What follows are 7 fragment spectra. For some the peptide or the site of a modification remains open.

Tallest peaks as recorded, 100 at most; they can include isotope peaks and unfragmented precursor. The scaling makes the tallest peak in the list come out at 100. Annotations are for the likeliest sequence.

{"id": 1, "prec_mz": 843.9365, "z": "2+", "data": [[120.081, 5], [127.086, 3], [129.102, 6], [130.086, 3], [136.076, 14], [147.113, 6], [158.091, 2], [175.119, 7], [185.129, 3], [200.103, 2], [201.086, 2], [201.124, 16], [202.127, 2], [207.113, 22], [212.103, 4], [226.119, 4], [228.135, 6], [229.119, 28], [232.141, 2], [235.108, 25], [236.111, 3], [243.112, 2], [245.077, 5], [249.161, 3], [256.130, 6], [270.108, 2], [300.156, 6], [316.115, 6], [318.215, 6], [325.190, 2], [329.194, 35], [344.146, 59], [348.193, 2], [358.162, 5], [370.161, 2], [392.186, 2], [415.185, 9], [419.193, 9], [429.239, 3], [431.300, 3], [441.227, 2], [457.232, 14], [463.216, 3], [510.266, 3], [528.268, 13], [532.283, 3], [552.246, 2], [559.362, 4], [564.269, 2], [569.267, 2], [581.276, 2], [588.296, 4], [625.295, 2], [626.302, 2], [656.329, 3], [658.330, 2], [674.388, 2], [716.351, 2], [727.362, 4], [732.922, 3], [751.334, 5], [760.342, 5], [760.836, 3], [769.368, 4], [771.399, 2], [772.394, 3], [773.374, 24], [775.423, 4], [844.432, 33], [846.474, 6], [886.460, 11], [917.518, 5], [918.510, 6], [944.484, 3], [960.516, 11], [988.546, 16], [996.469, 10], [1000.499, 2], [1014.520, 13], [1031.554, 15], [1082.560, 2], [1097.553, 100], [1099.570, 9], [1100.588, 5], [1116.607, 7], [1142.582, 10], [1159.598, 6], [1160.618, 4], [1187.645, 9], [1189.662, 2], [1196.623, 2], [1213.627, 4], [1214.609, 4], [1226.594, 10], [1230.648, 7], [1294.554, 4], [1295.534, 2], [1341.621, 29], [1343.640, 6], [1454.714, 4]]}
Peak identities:
147.113	y1 +K
318.215	y2 +K(+43.01)
431.300	y3 +L
559.362	y4 +Q
674.388	y5 +D
846.474	y7 +AT
960.516	y8 +N
1031.554	y9 +A
1230.648	y11 +AQ
229.119	b2 +DL
344.146	b3 +D
457.232	b4 +L
528.268	b5 +A
656.329	b6 +Q
727.362	b7 +A
129.102	y1-H2O
130.086	y1-NH3
1014.520	y9-NH3
1142.582	y10-NH3
1213.627	y11-NH3
996.469	b10-NH3
201.124	a2
429.239	a4
300.156	DLA internal
202.127	a2 M+1
Top hit: DLDLAQANATDQLK(+43.01)K (highly likely, 90%)
Elemental formula: C70H119N21O27
Error: +0.0 ppm
Cleavages seen: 12 of 14
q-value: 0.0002
From protein: ATP synthase subunit b (atpF, A0A144TNG0)
Residues whose order the peaks leave open: D1-L2, A9-T10

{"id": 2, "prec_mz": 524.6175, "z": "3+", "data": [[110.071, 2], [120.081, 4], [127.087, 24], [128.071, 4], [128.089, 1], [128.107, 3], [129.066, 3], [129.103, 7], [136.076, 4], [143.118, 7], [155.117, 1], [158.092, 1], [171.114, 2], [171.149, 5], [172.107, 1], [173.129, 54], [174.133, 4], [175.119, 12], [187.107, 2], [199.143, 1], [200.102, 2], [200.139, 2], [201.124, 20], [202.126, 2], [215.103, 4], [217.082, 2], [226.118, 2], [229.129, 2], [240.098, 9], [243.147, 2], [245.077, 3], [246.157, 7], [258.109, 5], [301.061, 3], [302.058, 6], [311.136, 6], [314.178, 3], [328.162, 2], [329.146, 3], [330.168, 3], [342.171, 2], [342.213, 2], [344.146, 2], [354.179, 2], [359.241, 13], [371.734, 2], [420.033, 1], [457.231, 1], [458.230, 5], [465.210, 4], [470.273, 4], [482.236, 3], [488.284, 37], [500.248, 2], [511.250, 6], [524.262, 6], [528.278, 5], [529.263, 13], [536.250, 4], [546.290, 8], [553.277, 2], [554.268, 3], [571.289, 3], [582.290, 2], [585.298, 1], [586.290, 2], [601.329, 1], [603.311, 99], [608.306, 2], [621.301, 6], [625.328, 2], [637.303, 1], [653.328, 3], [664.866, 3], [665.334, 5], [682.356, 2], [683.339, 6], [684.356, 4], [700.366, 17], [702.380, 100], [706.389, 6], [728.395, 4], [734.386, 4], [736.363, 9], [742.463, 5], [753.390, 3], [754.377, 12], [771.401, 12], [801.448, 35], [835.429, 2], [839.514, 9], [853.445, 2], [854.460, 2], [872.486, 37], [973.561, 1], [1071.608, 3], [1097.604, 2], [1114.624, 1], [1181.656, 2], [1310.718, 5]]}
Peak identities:
175.119	y1 +R
246.157	y2 +A
359.241	y3 +L
488.284	y4 +E
603.311	y5 +D
702.380	y6 +V
801.448	y7 +V
872.486	y8 +A
1071.608	y10 +AK
201.124	b2 +TV
700.366	b6
771.401	b7 +A
158.092	y1-NH3
229.129	y2-NH3
342.213	y3-NH3
470.273	y4-H2O
585.298	y5-H2O
586.290	y5-NH3
1181.656	y11-H2O
682.356	b6-H2O
683.339	b6-NH3
342.171	b6-NH3++
753.390	b7-H2O
754.377	b7-NH3
853.445	b8-NH3
173.129	a2
143.118	AV-CO internal
171.114	AV internal
171.149	VV-CO internal
172.107	QA-CO internal
187.107	VD-CO internal
199.143	VV internal
200.102	QA internal
200.139	AK internal
215.103	VD internal
217.082	DE-CO internal
245.077	DE internal
344.146	VDE internal
457.231	VDEL internal
500.248	D(+57.02)QAK internal
174.133	a2 M+1
202.126	b2 M+1
Top hit: TVD(+57.02)QAKAVVDELAR (about even, 45%) / (+57.02)-TVDQAKAVVDELAR (less likely, 15%) / TVDQAK(+57.02)AVVDELAR (less likely, 10%) / something else (less likely, 30%)
The fragments leave the site open.

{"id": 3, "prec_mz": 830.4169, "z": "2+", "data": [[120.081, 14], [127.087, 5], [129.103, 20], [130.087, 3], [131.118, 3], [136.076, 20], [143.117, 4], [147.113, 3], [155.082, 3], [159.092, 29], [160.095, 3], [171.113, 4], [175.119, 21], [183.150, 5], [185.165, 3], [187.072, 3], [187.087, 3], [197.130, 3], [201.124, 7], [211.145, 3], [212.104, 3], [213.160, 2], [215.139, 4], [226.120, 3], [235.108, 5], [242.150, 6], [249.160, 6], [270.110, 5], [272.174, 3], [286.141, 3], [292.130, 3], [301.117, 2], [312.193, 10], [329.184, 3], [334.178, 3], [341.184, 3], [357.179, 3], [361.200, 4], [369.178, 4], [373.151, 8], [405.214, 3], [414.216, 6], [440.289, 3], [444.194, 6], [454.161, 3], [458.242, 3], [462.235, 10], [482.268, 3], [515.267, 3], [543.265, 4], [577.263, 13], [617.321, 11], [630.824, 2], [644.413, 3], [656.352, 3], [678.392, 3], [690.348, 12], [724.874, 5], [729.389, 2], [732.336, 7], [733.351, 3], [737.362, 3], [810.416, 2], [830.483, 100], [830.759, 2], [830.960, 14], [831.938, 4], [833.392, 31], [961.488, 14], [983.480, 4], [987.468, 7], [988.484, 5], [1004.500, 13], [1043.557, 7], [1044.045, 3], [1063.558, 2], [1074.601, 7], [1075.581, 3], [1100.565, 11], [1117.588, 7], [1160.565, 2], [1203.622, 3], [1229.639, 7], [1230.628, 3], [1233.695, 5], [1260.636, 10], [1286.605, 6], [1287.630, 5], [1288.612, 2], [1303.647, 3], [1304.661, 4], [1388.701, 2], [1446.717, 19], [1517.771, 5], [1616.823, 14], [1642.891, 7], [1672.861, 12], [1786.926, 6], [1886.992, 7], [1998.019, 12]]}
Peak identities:
175.119	y1 +R
361.200	y2 +W
617.321	y4 +QQ
732.336	y5 +D
833.392	y6 +T
1004.500	y7 +K(+43.01)
1117.588	y8 +I
1303.647	y10 +GE
171.113	b2 +VA
414.216	b4 +WG
543.265	b5 +E
656.352	b6 +I
987.468	y7-NH3
1100.565	y8-NH3
1286.605	y10-NH3
810.416	b7-NH3
405.214	b7-H2O++
143.117	a2
515.267	a5
373.151	WGE internal
444.194	AWGE internal
159.092	immonium W
160.095	immonium W M+1
1304.661	y10 M+1
Top hit: VAWGEIK(+43.01)TDQQWR (highly likely, 90%)
Elemental formula: C74H110N22O22
Error: +1.7 ppm
Cleavages seen: 10 of 12
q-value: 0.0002
Residues whose order the peaks leave open: V1-A2

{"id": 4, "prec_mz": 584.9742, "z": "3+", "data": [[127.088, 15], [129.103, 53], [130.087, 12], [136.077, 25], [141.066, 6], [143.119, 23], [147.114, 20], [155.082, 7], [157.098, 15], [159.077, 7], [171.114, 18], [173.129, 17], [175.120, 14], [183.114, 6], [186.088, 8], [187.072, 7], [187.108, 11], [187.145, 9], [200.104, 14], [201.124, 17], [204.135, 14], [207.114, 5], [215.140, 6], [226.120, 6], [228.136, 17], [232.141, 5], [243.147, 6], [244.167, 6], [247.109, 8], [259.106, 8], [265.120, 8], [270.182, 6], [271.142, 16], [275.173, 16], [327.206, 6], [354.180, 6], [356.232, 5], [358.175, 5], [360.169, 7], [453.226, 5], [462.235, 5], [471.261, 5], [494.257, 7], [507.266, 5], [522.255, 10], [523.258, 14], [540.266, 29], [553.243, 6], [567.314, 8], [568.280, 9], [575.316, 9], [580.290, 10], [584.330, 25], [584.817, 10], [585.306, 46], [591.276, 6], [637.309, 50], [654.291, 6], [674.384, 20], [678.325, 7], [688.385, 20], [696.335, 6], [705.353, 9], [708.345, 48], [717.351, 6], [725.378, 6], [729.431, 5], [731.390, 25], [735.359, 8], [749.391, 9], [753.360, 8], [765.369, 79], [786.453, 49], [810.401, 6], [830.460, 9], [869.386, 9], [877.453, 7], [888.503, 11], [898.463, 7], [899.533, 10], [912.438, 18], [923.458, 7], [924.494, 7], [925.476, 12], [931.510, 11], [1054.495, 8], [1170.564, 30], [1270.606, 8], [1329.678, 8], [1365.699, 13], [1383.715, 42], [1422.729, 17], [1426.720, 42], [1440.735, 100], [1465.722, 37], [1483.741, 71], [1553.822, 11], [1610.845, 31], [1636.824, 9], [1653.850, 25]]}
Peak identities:
147.114	y1 +K
204.135	y2 +G
275.173	y3 +A
731.390	y7
830.460	y8 +V
931.510	y9 +T
1329.678	y13
1426.720	y14 +P
1483.741	y15 +G
1653.850	y17 +GI
157.098	b2 +VG
270.182	b3 +I
327.206	b4 +G
923.458	b10
462.235	b10++
130.087	y1-NH3
187.108	y2-NH3
705.353	y14-NH3++
1465.722	y15-H2O
1636.824	y17-NH3
453.226	b10-H2O++
129.103	a2
228.136	GIG internal
Top hit: VGIGPSSSHTVGPMK(+43.01)AGK (highly likely, 85%) / something else (less likely, 15%)
Elemental formula: C74H125N23O24S
Error: +1.1 ppm
Cleavages seen: 11 of 17
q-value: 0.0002
Residues whose order the peaks leave open: S6-H9, G12-K15

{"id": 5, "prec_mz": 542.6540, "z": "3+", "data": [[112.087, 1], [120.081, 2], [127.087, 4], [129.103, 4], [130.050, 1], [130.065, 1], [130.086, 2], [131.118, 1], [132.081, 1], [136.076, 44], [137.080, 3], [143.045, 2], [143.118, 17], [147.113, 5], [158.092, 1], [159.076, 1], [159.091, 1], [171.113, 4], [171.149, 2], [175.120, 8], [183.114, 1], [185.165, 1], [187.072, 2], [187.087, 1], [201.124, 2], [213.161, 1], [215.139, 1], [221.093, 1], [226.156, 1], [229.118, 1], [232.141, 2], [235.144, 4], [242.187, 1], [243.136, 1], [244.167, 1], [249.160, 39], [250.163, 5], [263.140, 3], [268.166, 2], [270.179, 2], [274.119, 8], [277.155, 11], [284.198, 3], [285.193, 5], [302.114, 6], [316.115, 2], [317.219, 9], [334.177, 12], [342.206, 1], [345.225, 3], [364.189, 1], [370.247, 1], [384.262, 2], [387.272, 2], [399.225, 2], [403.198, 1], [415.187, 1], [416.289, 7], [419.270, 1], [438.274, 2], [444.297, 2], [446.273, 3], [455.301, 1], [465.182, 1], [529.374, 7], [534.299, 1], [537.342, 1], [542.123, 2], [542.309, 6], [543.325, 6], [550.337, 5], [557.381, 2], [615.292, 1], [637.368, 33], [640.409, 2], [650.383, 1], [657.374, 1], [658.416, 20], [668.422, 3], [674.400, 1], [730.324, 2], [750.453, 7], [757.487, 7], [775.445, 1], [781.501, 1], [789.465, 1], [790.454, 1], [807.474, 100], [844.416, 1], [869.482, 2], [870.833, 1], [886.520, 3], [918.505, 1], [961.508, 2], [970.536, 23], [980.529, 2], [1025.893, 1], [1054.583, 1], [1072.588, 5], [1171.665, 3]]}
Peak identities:
147.113	y1 +K
317.219	y3 +GI
416.289	y4 +V
529.374	y5 +I
658.416	y6 +E
757.487	y7 +V
886.520	y8 +E
1072.588	y10 +GE
1171.665	y11 +V
171.113	b2 +GI
284.198	b3 +I
455.301	b4 +K(+43.01)
869.482	b8
129.103	y1-H2O
130.086	y1-NH3
242.187	y2-H2O
640.409	y6-H2O
370.247	y7-H2O++
1054.583	y10-H2O
438.274	b4-NH3
537.342	b5-NH3
143.118	a2
316.115	GEE internal
342.206	VEI internal
384.262	IK(+43.01)V internal
399.225	EIVG internal
415.187	VGEE internal
Top hit: GIIK(+43.01)VGEEVEIVGIK (highly likely, 90%)
Elemental formula: C73H128N18O23
Error: +0.1 ppm
Cleavages seen: 11 of 14
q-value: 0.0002
Residues whose order the peaks leave open: G1-I2, G6-E7, G13-I14

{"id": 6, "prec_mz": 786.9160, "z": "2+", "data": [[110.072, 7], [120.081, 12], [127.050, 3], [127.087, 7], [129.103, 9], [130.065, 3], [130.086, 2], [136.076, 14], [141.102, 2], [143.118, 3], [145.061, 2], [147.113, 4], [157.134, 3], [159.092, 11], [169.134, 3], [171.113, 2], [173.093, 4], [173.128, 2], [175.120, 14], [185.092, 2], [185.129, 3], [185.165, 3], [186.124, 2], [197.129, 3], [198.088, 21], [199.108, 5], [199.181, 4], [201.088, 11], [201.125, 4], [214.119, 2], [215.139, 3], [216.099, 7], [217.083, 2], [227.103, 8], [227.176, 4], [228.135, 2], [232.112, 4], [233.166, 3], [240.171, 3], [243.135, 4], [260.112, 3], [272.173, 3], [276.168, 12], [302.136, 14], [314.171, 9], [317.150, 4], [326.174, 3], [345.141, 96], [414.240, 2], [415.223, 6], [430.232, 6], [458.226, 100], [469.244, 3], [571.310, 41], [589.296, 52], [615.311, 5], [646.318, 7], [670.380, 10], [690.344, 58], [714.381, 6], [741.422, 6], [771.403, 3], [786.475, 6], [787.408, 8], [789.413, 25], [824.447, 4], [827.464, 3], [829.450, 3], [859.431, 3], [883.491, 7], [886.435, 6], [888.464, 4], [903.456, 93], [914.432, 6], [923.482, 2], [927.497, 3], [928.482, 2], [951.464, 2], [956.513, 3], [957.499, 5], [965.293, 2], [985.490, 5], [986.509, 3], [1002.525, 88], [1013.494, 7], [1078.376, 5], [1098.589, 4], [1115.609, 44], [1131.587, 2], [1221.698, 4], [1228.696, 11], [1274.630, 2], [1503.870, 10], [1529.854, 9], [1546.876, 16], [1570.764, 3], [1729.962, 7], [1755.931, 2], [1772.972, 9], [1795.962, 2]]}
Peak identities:
175.120	y1 +R
276.168	y2 +T
589.296	y5 +PSE
690.344	y6 +T
789.413	y7 +V
903.456	y8 +N
1002.525	y9 +V
1115.609	y10 +L
1228.696	y11 +L
145.061	b1 +(+43.01)-T
216.099	b2 +A
345.141	b3 +E
458.226	b4 +L
571.310	b5 +L
670.380	b6 +V
883.491	b8 +NV
771.403	y7-H2O
886.435	y8-NH3
985.490	y9-NH3
1098.589	y10-NH3
198.088	b2-H2O
317.150	a3
430.232	a4
171.113	TP-CO internal
173.093	AE-CO internal
173.128	VT-CO internal
185.092	PS internal
186.124	VN-CO internal
199.108	TP internal
199.181	LL-CO internal
201.088	AE internal
201.125	VT internal
214.119	VN internal
215.139	EL-CO internal
217.083	SE internal
227.176	LL internal
243.135	EL internal
314.171	AEL internal
Top hit: (+43.01)-TAELLVNVTPSETR (highly likely, 90%)
Elemental formula: C66H113N19O25
Error: +1.2 ppm
Cleavages seen: 11 of 13
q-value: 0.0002
Residues whose order the peaks leave open: P10-E12

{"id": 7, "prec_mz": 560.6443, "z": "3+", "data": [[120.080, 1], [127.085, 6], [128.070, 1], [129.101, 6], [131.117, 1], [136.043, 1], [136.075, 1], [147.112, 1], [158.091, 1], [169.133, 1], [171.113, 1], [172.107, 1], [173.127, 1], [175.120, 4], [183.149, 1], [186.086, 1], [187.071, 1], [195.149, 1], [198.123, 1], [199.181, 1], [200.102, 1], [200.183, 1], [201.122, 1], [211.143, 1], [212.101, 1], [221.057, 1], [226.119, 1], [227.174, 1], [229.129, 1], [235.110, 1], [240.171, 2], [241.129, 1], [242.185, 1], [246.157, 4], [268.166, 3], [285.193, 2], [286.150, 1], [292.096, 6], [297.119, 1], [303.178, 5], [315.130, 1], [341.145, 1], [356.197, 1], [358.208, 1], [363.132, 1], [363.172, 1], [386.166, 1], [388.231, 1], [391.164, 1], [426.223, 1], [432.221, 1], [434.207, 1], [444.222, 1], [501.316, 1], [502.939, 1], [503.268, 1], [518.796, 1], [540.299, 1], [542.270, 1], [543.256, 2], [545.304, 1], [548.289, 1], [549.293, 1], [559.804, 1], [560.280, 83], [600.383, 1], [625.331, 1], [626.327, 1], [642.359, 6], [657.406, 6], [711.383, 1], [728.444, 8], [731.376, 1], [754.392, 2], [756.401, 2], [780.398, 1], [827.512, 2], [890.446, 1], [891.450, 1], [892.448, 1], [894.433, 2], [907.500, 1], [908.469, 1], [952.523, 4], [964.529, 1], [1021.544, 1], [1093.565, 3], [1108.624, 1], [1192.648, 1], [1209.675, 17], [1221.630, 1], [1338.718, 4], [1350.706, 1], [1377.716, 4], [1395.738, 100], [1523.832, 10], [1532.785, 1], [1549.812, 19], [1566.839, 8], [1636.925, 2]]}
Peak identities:
175.120	y1 +R
303.178	y2 +Q
432.221	y3 +E
545.304	y4 +L
642.359	y5 +P
756.401	y6 +N
952.523	y8 +PV
1108.624	y9 +R
1209.675	y10 +T
1338.718	y11 +E
1395.738	y12 +G
1566.839	y13 +K(+43.01)
285.193	b2 +LK(+43.01)
158.091	y1-NH3
286.150	y2-NH3
625.331	y5-NH3
1192.648	y10-NH3
1377.716	y12-H2O
1549.812	y13-NH3
268.166	b2-NH3
711.383	b6-NH3
356.197	b6-NH3++
907.500	b8-NH3
1021.544	b9-NH3
183.149	PL-CO internal
187.071	GE internal
211.143	PL internal
212.101	NP internal
229.129	K(+43.01)G internal
444.222	GETR internal
Top hit: LK(+43.01)GETRPVNPLEQR (more likely than not, 80%) / (+43.01)-LKGETRPVNPLEQR (less likely, 10%)
The fragments leave the site open.

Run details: The sample is from Enterobacter cloacae. Protein digestion was performed with trypsin. These spectra were measured on Q Exactive Plus. These are deconvoluted peaks, so an ion of higher charge, the precursor included, can appear at its 1+ m/z.